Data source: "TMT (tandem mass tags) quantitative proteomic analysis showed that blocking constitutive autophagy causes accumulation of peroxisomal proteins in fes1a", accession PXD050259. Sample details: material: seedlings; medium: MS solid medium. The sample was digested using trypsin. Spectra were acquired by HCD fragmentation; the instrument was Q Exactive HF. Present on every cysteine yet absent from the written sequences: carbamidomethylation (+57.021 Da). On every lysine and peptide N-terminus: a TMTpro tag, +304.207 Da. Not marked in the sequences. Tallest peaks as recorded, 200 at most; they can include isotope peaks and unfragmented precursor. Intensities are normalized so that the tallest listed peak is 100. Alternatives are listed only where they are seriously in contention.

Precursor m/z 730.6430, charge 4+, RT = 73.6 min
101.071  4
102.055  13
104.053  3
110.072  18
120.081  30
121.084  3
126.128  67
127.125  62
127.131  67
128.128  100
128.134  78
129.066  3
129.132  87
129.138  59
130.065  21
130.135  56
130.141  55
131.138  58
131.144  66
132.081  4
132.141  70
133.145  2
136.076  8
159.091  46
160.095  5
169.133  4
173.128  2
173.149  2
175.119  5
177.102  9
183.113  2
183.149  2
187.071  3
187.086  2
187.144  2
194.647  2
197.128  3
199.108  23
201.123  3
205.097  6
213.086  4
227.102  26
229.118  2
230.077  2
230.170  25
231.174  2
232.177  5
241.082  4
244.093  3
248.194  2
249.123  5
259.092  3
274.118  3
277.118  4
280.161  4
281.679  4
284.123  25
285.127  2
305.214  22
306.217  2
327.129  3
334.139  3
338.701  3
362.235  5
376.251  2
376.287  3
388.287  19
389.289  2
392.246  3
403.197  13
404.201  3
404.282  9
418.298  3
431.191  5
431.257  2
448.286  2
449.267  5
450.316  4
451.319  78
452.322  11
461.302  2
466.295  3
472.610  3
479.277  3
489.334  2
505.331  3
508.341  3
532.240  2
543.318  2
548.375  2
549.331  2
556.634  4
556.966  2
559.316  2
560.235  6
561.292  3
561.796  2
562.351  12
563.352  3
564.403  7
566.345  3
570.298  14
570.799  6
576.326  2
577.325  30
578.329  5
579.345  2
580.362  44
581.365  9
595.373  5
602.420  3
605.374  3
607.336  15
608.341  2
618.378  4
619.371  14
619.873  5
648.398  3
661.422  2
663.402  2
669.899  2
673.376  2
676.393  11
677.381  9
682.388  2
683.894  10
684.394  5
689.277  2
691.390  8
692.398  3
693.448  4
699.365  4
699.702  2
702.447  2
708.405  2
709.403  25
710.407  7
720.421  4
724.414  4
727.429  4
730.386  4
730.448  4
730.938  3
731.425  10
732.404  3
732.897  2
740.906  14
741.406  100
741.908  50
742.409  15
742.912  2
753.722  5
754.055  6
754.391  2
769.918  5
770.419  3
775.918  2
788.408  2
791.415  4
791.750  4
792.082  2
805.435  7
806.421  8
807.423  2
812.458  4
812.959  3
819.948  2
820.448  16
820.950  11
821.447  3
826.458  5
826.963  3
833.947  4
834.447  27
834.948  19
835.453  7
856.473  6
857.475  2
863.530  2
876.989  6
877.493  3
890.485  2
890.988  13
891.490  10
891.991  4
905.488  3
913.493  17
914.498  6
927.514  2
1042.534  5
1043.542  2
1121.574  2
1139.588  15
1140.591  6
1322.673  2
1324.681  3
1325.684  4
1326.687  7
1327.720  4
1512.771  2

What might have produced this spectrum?
GSQVEKEDWLPEGFEEK (99%)

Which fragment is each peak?
y1 = 451.32, y2 = 580.36, y3 = 709.40, y4 = 856.47, y5 = 913.49, y6 = 1042.53, y7 = 1139.59, y7²⁺ = 570.30, b1 = 362.24, b2 = 449.27, b3 = 577.33, b4 = 676.39, b5 = 805.44, b6²⁺ = 619.37, b7²⁺ = 683.89, b8²⁺ = 741.41, b9²⁺ = 834.45, b10²⁺ = 890.99, y2-H2O = 562.35, y2-H2O²⁺ = 281.68, y3-H2O = 691.39, y7-H2O = 1121.57, y7-H2O²⁺ = 561.29, b2-H2O = 431.26, b3-H2O = 559.32, b5-NH3 = 788.41, b8-H2O²⁺ = 732.40, a3 = 549.33, a4 = 648.40, GF-CO internal = 177.10, EG internal = 187.07, PE-CO internal = 199.11, VE-CO internal = 201.12, GF internal = 205.10, PE internal = 227.10, VE internal = 229.12, EE-H2O internal = 241.08, FE-CO internal = 249.12, EE internal = 259.09, FE internal = 277.12, PEG internal = 284.12, EGF internal = 334.14, PEGF internal = 431.19, PEGFE internal = 560.24, VEK internal = 661.42, KED internal = 677.38, PEGFEE internal = 689.28, EKED internal = 806.42, immonium Q = 101.07, immonium E = 102.06, immonium F = 120.08, immonium W = 159.09, whole tag = 305.21, reporter ion = 126.13, reporter ion = 127.13, reporter ion = 127.13, reporter ion = 128.13, reporter ion = 128.13, reporter ion = 129.13, reporter ion = 129.14, reporter ion = 130.14, reporter ion = 130.14, reporter ion = 131.14, reporter ion = 131.14, reporter ion = 132.14, reporter ion = 133.15, immonium F M+1 = 121.08, immonium W M+1 = 160.10, PEG internal M+1 = 285.13, whole tag M+1 = 306.22, y1 M+1 = 452.32, y7-H2O²⁺ M+1 = 561.80, y2-H2O M+1 = 563.35, y7²⁺ M+1 = 570.80, b3 M+1 = 578.33, y2 M+1 = 581.37, b6²⁺ M+1 = 619.87, b7²⁺ M+1 = 684.39, y3-H2O M+1 = 692.40, y3 M+1 = 710.41, b8²⁺ M+1 = 741.91, b8²⁺ M+2 = 742.41, b8²⁺ M+3 = 742.91, EKED internal M+1 = 807.42, b9²⁺ M+1 = 834.95, b9²⁺ M+2 = 835.45, y4 M+1 = 857.48, b10²⁺ M+1 = 891.49, b10²⁺ M+2 = 891.99, y5 M+1 = 914.50, y6 M+1 = 1043.54, y7 M+1 = 1140.59

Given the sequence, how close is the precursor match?
Error in ppm: -1.9 (calculated m/z 730.6444).

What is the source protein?
UDP-glycosyltransferase 73B1 (UGT73B1, Q8VZE9), residues 328 to 344; it is shared, with other genes numbering 1.

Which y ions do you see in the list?
y1, y2, y3, y4, y5, y6 and y7.

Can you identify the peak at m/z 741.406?
The signal at m/z 741.406 is annotated b8²⁺: the first 8 residues (GSQVEKED), charge 2+.